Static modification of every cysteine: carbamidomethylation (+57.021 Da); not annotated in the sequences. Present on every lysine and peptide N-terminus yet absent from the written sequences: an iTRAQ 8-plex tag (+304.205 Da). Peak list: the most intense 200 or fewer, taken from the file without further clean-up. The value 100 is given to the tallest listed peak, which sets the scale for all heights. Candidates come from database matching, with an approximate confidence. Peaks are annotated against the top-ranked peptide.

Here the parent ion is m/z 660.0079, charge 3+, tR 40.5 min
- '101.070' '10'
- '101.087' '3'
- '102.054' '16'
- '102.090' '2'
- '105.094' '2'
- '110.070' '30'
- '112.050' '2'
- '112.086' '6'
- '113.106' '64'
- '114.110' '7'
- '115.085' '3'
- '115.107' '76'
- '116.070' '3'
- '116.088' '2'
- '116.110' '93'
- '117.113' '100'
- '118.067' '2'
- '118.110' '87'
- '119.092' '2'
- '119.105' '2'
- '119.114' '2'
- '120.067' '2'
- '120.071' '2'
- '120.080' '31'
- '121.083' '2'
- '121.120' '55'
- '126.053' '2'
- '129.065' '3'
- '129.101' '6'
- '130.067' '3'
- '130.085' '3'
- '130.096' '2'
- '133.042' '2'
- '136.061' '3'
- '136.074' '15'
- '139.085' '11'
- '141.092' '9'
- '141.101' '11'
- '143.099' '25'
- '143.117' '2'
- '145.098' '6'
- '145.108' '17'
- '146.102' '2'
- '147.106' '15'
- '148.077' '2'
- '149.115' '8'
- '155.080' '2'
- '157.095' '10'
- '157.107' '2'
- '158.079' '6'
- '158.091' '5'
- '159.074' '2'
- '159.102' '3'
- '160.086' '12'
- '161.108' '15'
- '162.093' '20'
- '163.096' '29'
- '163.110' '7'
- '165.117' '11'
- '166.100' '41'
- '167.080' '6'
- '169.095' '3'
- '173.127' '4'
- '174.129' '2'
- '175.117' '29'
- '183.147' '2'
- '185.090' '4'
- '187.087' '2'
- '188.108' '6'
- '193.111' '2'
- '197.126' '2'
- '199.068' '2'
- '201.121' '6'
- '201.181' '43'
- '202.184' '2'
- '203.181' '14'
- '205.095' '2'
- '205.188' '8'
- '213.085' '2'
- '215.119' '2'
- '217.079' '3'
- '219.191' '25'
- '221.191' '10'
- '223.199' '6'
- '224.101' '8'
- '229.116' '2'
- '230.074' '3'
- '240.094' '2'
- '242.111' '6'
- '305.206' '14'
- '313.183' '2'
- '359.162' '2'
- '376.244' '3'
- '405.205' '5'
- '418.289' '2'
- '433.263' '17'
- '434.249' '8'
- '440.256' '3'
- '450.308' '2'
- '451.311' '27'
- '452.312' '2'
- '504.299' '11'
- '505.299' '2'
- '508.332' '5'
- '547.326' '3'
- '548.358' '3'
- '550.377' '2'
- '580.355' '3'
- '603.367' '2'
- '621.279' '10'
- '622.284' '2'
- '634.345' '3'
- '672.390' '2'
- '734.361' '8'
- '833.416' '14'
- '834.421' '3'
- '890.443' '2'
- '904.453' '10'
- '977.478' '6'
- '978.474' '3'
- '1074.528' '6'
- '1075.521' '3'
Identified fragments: reporter ion (117.113), reporter ion (116.110), reporter ion (118.110), reporter ion (115.107), reporter ion (113.106), reporter ion (121.120), y1 (175.117), b1 (433.263), immonium E (102.054), b5 (833.416), cleaved tag (305.206), b2 (504.299), b6 (904.453), immonium Q (101.070), y5 (621.279), y6 (734.361), reporter ion (114.110), y10 (1074.528), y9 (977.478), immonium R-17 (112.086), y1-17 (158.091), y3 (405.205), b5 isotope (834.421), y9 isotope (978.474), reporter ion (119.114), y6-17^2 (359.162), y8 (890.443), b3 (603.367), y5 isotope (622.284), b2 isotope (505.299), reporter ion (119.105), y1-18 (157.107)
Putative peptide: QAVDDAPSGVLSETER, 99%
Formula: C75[13C]7H136N23[15N]O32
Calculated mass: 1976.9958 Da
Precursor mass error: +3.1 ppm
Explained intensity: 51%
Taxon: Drosophila melanogaster
Neutral mass: 1977.002 Da
Residues the ladder does not order: G9-V10, S12-E13, T14-E15

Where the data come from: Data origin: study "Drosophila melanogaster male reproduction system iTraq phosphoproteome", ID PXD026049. The origin of the sample is Drosophila melanogaster. Conditions of this sample: material: male reproductive system (testis, accessory gland, ejaculatory duct, ejaculatory bulb); extract: TiO2 phosphopeptide enrichment; mixed conditions: Wolbachia wMel-infected and uninfected males, 3 replicates each. The proteins had been digested by trypsin. Note that the data were acquired on Q Exactive HF with HCD fragmentation.